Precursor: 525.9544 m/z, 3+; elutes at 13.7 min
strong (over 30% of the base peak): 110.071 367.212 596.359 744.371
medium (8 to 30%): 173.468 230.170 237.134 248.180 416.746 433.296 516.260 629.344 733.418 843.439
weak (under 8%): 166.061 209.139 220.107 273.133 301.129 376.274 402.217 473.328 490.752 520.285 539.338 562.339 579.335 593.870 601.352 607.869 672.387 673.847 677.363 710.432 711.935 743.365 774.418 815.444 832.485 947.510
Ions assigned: none
Match: not identified
Observed mass: 1574.841 Da

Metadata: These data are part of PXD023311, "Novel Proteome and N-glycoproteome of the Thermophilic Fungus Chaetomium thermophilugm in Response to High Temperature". organism=Thermochaetoides thermophila. Experimental condition: strain: CGMCC 3.17990; material: mycelium; medium: CCM medium; time: 3 days growth; temperature: 30, 50 and 55 °C mixed in one TMT set; fraction: 11. The peptides come from proteins digested with trypsin. MS instrument: Q Exactive Plus | fragmentation: HCD.